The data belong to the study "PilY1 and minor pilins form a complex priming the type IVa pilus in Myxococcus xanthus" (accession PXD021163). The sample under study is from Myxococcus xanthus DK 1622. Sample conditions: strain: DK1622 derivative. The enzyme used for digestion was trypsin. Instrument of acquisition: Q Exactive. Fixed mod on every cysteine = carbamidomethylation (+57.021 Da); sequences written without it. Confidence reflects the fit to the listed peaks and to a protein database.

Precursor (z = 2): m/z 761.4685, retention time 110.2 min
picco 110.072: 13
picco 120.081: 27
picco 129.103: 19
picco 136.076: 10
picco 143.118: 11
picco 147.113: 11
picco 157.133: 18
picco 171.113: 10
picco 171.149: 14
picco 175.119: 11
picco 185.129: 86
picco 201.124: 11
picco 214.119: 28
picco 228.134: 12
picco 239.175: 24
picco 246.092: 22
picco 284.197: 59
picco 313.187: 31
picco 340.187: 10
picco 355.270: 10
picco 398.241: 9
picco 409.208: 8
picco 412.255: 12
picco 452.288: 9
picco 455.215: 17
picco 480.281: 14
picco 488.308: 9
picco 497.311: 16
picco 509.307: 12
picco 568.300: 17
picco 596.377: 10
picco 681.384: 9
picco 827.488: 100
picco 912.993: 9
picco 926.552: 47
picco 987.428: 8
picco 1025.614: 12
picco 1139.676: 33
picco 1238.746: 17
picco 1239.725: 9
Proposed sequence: LAVVNVVPLEDLLK (99%)
Modified residues: none; Elemental formula: C71H124N16O20; Calculated mass: 1520.9178 Da; Precursor mass error: +3.1 ppm; Intensity explained: 73%; Backbone bonds with an ion: 8 of 13; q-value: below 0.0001; Protein match: Lipoprotein (MXAN_3045, Q1D7W9); Location: 345-358
Assignments: y1-H2O at 129.103, internal AV-CO at 143.118, y1 at 147.113, a2 at 157.133, internal AV at 171.113, b2 at 185.129, internal VN at 214.119, b3 at 284.197, internal VVN at 313.187, internal PLE at 340.187, y3-H2O at 355.270, internal VVNV at 412.255, internal PLED at 455.215, b5-NH3 at 480.281, y4 at 488.308, b5 at 497.311, internal PLEDL at 568.300, b6 at 596.377, internal PLEDLL at 681.384, y7 at 827.488, y8 at 926.552, y10 at 1139.676, y11 at 1238.746